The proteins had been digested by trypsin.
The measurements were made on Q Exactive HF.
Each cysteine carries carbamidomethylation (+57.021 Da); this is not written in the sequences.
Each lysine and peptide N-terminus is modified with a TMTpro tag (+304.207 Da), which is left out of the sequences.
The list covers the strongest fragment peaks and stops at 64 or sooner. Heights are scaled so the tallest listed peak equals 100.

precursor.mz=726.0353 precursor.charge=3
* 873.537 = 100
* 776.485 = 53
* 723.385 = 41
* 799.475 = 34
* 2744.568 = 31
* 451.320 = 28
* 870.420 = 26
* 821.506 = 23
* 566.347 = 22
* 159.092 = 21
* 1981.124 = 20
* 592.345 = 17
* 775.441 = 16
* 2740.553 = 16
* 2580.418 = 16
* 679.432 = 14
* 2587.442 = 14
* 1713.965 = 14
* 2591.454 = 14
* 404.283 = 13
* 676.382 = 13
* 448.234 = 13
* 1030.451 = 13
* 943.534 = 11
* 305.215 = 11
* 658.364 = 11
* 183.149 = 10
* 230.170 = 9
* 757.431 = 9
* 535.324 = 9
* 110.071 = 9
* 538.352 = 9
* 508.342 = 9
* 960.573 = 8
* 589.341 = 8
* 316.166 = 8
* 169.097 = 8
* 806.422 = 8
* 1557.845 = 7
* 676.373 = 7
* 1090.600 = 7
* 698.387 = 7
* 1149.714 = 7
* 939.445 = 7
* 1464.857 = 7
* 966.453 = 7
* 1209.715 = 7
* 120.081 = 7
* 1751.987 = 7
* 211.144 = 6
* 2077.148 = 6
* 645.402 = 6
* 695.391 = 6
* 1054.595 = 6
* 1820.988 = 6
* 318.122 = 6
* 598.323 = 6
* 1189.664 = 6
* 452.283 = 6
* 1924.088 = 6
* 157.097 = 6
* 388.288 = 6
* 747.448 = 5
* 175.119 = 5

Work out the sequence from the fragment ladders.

The 3+ precursor at m/z 726.0353 corresponds to a neutral mass of 2175.084 Da.

For the y series, read from the C-terminus and start from water plus a proton (19.018):
y1 451.320: +432.302 = K(+304.21)
y2 566.347: +115.027 = D
y3 679.432: +113.085 = L/I
y4 776.485: +97.053 = P
y5 873.537: +97.052 = P
y6 960.573: +87.036 = S
From the end of the y ladder to the whole peptide (MH+): 1215.52 = a gap (residues unknown)

For the b series, read from the N-terminus and start from a proton (1.007):
b1 404.283: +403.276 = V with the terminal +304.21
b2 535.324: +131.041 = M
b3 592.345: +57.021 = G
b4 723.385: +131.040 = M
b5 870.420: +147.035 = M(+15.99)
b6 1030.451: +160.031 = C(+57.02)

From b 1030.451, y 960.573 and the neutral mass: 186.07 = W

VMGMM[Oxidation]CWSPPLDK matches; calculated mass 2175.085 Da. The mass differences alone cannot distinguish L from I.

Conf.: almost certain, 98%
Fragment assignments: 873.537 -> y5; 776.485 -> y4; 723.385 -> b4; 451.320 -> y1; 870.420 -> b5; 566.347 -> y2; 159.092 -> imm W; 592.345 -> b3; 679.432 -> y3; 404.283 -> b1; 1030.451 -> b6; 943.534 -> y6-NH3; 305.215 -> intact tag; 183.149 -> PL-CO internal; 535.324 -> b2; 960.573 -> y6; 806.422 -> b5-CH4SO; 966.453 -> b6-CH4SO; 211.144 -> PL internal; 695.391 -> a4